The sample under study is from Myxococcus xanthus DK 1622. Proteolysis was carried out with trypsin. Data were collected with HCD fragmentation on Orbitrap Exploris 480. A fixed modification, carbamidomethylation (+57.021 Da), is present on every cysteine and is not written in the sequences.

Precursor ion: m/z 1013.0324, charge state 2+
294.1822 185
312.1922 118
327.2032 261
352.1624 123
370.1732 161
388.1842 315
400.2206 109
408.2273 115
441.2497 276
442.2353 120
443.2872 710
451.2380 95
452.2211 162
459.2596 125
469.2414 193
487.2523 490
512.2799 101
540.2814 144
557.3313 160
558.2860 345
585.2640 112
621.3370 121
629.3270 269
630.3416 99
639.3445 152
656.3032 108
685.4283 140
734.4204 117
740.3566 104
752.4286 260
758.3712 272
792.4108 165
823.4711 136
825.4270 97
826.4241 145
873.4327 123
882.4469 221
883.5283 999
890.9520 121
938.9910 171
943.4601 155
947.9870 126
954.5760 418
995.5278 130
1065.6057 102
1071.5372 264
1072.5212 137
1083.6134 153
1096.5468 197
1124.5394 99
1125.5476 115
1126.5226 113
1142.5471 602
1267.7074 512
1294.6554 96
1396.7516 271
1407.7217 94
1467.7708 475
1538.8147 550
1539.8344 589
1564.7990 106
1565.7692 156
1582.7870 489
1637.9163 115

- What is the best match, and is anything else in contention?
  ASTQVAAEGQQAPTKNPTLL
Confidence: 99%

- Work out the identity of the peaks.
  294.1822 = internal PTL-H2O, 312.1922 = internal PTL, 327.2032 = internal PTK, 370.1732 = b4-H2O+, 388.1842 = b4+, 400.2206 = internal TQVA, 441.2497 = internal PTKN, 443.2872 = y4+, 459.2596 = a5+, 469.2414 = b5-H2O+, 487.2523 = b5+, 540.2814 = b6-H2O+, 557.3313 = y5+, 558.2860 = b6+, 629.3270 = b7+, 639.3445 = internal PTKNPT, 685.4283 = y6+, 740.3566 = b8-H2O+, 758.3712 = b8+, 883.5283 = y8+, 890.9520 = b18++, 943.4601 = b10+, 954.5760 = y9+, 1065.6057 = y10-NH3+, 1124.5394 = b12-H2O+, 1125.5476 = b12-H2O+ iso1, 1142.5471 = b12+, 1267.7074 = y12+, 1396.7516 = y13+, 1467.7708 = y14+, 1538.8147 = y15+, 1565.7692 = b16-NH3+, 1582.7870 = b16+

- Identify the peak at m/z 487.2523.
  The signal at m/z 487.2523 corresponds to b5+, namely the first 5 residues (ASTQV), charge 1+.

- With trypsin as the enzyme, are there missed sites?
  The number of missed sites is 1: after K15.